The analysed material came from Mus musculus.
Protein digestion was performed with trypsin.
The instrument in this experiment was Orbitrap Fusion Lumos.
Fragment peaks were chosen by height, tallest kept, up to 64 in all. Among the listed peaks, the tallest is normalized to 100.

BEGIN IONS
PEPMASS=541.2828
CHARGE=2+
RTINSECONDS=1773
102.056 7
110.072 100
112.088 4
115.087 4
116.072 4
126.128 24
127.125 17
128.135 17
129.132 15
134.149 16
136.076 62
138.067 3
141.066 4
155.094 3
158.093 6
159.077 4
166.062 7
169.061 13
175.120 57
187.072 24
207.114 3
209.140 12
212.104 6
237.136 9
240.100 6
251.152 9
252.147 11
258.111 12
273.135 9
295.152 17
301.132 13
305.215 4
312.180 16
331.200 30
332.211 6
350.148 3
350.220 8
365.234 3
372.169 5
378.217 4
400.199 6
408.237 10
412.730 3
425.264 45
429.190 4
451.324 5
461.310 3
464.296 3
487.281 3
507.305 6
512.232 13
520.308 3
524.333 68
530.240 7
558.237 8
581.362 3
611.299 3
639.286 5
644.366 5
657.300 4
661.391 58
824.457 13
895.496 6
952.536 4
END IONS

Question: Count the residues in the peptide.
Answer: Residue count: 9.

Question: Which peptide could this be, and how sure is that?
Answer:
1) EGAYHVLHR	0.99

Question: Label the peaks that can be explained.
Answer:
  102.06 a1+
  110.07 Imm-H
  112.09 Imm-R-NH3
  136.08 Imm-Y
  158.09 y1-NH3+
  159.08 a2+
  169.06 b2-H2O+
  175.12 y1+
  187.07 b2+
  209.14 internal HV-CO
  237.14 internal HV
  240.10 b3-H2O+
  251.15 internal LH
  258.11 b3+
  273.14 internal YH-CO
  295.15 y2-NH3+
  301.13 internal YH
  312.18 y2+
  331.20 y5++
  350.22 internal HVL
  372.17 internal AYH
  400.20 internal YHV
  408.24 y3-NH3+
  412.73 y6++
  425.26 y3+
  429.19 internal GAYH
  487.28 internal HVLH
  507.31 y4-NH3+
  524.33 y4+
  530.24 a5+
  558.24 b5+
  639.29 b6-H2O+
  644.37 y5-NH3+
  657.30 b6+
  661.39 y5+
  824.46 y6+
  895.50 y7+